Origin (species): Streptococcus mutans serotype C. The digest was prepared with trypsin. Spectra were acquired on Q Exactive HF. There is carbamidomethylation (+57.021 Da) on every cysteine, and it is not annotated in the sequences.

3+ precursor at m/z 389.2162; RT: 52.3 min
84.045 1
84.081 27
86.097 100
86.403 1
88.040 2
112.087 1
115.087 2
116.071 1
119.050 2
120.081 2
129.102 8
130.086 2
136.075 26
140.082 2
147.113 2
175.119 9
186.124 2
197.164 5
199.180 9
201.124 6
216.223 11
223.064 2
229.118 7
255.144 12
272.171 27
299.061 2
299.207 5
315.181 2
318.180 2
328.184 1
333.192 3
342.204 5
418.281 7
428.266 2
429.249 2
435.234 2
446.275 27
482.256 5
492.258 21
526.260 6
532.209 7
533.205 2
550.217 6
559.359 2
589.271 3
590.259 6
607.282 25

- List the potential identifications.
  KGFLLDGYPR
Probability correct: 99%
Close rivals: none in contention

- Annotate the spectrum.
  84.081,immonium K-NH3
86.097,immonium L/I
88.040,immonium D
112.087,immonium R-NH3
120.081,immonium F
136.075,immonium Y
175.119,y1
186.124,b2
201.124,internal LD-CO
229.118,internal LD
255.144,y2-NH3
272.171,y2
315.181,b3-H2O
318.180,internal GFL
333.192,b3
342.204,internal LLD
418.281,a4
428.266,b4-H2O
429.249,b4-NH3
435.234,y3
446.275,b4
482.256,y8-NH3²⁺
492.258,y4
559.359,b5
589.271,y5-H2O
590.259,y5-NH3
607.282,y5

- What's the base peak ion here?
  You are looking at immonium L/I at m/z 86.097, which corresponds to the immonium ion of leucine or isoleucine.